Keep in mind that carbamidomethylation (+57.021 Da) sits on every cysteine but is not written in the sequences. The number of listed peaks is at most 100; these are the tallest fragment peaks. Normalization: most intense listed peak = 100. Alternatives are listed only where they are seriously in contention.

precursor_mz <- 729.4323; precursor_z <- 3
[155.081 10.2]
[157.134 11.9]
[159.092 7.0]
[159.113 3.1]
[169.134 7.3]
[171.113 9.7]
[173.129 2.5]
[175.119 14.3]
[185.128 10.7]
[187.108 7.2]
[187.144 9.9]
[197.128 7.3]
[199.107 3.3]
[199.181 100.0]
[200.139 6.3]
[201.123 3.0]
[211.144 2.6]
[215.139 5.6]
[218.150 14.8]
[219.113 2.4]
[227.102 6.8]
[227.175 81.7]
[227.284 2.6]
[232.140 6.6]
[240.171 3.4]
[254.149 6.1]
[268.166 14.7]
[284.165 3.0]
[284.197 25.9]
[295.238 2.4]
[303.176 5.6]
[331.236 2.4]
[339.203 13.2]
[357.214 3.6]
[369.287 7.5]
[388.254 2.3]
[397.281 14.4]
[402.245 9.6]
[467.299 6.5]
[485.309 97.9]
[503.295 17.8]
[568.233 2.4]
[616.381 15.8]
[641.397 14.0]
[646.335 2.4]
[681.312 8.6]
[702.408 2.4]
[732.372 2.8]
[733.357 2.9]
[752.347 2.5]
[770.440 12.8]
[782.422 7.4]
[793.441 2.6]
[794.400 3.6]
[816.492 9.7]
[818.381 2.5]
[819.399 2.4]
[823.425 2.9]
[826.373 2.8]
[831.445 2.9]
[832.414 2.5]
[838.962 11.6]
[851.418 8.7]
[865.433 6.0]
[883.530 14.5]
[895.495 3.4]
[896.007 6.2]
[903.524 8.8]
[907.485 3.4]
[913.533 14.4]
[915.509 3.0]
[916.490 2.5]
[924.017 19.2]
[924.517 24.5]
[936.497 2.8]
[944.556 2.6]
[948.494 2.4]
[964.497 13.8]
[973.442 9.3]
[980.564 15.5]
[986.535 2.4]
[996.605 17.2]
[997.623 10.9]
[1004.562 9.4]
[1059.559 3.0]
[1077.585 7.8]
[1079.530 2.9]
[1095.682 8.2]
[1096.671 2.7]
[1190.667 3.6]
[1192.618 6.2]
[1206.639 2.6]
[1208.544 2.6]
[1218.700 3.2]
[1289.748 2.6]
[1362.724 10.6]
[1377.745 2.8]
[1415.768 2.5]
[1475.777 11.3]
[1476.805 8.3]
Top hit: ILIGLLCNGHVLLEGVPGLAK (99%)
PTMs: only the fixed ones | Chemical formula: C100H172N26O26S | Precursor error: +4.3 ppm | Protein match: ATPase, AAA family (MXAN_5666, Q1D0L9) | Neutral mass: 2185.275 Da
Fragment assignments:
int. PG: 155.081
int. LA-CO: 157.134
int. VP-CO: 169.134
int. IG: 171.113
int. LA: 185.128
int. VP: 197.128
a2: 199.181
y2-H2O: 200.139
y2-NH3: 201.123
y2: 218.150
b2: 227.175
int. GVP: 254.149
int. PGL: 268.166
int. LIG: 284.197
y3: 331.236
int. PGLA: 339.203
a4: 369.287
y4: 388.254
b4: 397.281
y5: 485.309
y7: 641.397
y14++: 702.408
y8: 770.440
y15++: 782.422
b15-NH3++: 793.441
y16++: 838.962
y9: 883.530
y17++: 895.495
y18-NH3++: 915.509
y18++: 924.017
y18++ 13C: 924.517
y19++: 980.564
y10: 996.605
y11: 1095.682
b11: 1190.667
y13: 1289.748

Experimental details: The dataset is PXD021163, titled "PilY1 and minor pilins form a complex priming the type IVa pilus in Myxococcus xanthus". Species sampled: Myxococcus xanthus DK 1622. Recorded for this sample: strain: DK1622 derivative. Proteolysis: trypsin. Instrument = Q Exactive.